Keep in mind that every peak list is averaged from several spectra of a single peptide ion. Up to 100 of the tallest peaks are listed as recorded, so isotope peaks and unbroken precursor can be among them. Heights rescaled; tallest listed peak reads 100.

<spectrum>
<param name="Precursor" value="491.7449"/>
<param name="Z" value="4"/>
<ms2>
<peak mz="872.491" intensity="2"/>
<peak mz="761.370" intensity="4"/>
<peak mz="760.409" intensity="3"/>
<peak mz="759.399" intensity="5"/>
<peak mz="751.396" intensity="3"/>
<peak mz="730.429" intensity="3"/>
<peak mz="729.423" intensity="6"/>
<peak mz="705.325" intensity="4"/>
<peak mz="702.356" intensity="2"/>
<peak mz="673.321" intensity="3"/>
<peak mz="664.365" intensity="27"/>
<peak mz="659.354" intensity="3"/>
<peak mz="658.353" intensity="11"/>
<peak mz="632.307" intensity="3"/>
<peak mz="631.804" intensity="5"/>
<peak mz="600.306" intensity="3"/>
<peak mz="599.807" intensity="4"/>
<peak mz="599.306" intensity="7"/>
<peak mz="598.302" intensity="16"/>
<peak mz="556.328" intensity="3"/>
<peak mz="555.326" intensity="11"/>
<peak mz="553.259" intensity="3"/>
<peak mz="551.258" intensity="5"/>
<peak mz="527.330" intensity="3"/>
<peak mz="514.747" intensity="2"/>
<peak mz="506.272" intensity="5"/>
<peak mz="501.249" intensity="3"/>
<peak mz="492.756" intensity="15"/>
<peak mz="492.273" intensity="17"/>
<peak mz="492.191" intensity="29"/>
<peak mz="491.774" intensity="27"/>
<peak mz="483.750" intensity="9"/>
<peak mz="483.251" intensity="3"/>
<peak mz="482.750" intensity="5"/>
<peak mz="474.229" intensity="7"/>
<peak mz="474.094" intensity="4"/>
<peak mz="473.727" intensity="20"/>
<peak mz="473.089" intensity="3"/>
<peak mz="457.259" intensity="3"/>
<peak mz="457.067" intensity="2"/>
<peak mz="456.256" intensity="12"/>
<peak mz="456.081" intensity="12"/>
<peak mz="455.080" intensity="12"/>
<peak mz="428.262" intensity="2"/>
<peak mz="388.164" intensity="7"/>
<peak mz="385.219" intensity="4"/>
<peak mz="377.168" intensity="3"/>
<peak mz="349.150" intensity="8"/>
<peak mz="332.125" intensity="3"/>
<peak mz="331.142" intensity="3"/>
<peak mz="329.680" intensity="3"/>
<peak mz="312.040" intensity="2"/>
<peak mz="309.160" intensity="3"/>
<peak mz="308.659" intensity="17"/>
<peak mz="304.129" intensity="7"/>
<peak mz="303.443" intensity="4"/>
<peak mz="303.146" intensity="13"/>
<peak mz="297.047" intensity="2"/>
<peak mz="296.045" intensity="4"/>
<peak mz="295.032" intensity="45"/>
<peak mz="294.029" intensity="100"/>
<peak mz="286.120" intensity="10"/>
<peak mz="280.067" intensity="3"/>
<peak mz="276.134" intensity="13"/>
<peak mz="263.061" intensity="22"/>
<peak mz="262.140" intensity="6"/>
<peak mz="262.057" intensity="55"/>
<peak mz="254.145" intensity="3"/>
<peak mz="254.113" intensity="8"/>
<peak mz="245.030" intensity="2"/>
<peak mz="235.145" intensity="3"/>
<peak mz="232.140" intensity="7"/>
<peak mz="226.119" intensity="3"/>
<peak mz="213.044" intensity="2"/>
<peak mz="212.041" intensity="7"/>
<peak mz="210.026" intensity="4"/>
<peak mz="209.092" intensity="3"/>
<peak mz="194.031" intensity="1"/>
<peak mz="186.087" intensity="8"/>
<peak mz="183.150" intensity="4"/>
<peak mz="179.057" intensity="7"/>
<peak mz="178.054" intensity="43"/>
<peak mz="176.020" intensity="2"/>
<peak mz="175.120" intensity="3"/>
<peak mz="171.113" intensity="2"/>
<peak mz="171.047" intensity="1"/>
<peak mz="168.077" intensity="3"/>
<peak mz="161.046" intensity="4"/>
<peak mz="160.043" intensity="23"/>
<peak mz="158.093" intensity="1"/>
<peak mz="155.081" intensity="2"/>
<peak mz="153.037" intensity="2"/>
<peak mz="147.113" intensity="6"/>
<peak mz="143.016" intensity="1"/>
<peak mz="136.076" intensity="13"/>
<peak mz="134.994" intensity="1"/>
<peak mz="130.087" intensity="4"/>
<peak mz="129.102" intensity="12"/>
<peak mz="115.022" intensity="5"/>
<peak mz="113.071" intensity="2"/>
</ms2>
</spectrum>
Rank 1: RVEAVM(ox)AGM(ox)DITPEREK, probability 90%
Modified residues: oxidation on M6 and oxidation on M9 | Formula: C80H138N24O29S2 | Monoisotopic mass: 1962.9503 Da | Organism: Escherichia coli | Order not fixed by the main ion series: R1-E3, A7-D10, P13-E16
Explained peaks: 147.113 y1; 658.353 y5; 329.680 y5++; 759.399 y6; 872.491 y7; 631.804 y11++; 705.325 y12++; 385.219 b3; 456.256 b4; 555.326 b5; 702.356 b6; 129.102 y1-H2O; 130.087 y1-NH3; 599.807 y11-CH4SO++; 673.321 y12-CH4SO++; 428.262 a4; 527.330 a5; 457.259 b4 iso1; 556.328 b5 iso1; 600.306 y11-CH4SO++ iso1; 632.307 y11++ iso1; 659.354 y5 iso1; 760.409 y6 iso1

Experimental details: Taxon: Escherichia coli. Fragment ions were generated by HCD.